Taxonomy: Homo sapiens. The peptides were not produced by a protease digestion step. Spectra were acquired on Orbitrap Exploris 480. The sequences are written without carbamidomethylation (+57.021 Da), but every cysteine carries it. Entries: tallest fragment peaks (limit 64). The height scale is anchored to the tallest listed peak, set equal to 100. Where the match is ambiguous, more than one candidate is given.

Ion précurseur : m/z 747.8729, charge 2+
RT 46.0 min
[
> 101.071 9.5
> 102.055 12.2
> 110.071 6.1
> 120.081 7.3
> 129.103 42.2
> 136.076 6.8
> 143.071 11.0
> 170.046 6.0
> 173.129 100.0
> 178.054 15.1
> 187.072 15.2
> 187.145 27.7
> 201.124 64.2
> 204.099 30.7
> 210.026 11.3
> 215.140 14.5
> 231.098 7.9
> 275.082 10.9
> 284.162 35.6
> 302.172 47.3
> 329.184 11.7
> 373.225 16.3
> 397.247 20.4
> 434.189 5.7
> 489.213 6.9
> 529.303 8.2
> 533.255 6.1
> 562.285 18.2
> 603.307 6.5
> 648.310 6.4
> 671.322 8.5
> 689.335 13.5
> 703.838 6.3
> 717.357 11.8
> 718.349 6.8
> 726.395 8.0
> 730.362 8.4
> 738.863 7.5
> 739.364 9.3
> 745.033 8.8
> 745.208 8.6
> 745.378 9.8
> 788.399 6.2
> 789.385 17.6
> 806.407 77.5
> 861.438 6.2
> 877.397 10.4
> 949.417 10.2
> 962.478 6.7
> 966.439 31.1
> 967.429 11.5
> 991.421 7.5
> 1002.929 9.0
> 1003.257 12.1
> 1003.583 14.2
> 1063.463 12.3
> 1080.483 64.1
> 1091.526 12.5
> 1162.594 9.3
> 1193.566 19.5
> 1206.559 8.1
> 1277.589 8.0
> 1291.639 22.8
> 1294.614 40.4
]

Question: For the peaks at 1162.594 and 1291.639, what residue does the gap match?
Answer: The gap amounts to 129.045; the matching residue is glutamate (E) at residue mass 129.043.

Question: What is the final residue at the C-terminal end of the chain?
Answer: It is alanine (A).

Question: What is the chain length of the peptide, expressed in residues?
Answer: Residue count: 13.

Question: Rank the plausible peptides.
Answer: TVTINCPFKTENA
Confidence: 99%

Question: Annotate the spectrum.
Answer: immonium E (102.055) | immonium F (120.081) | a(2) (173.129) | y(2)-NH3 (187.072) | internal TI-CO (187.145) | b(2) (201.124) | y(2) (204.099) | internal TI (215.140) | internal TE (231.098) | internal NC (275.082) | b(3)-H2O (284.162) | b(3) (302.172) | internal TIN (329.184) | internal PFK (373.225) | b(4)-H2O (397.247) | y(4) (434.189) | internal TINC (489.213) | b(5) (529.303) | internal CPFK (533.255) | y(5) (562.285) | b(6)-H2O (671.322) | b(6) (689.335) | internal PFKTEN (717.357) | p-H2O++ (738.863) | p-H2O++ iso1 (739.364) | y(7)-H2O (788.399) | y(7)-NH3 (789.385) | y(7) (806.407) | y(8)-NH3 (949.417) | y(8) (966.439) | y(9)-NH3 (1063.463) | y(9) (1080.483) | b(10) (1162.594) | y(10) (1193.566) | y(11)-NH3 (1277.589) | b(11) (1291.639) | y(11) (1294.614)

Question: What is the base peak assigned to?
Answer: The ion at m/z 173.129 is a(2), corresponding to the first 2 residues (TV), charge 1+, minus CO.

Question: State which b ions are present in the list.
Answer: b2, b3, b5, b6, b10 and b11.

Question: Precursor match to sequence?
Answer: The error is +8.6 ppm relative to the theoretical m/z of 747.8665.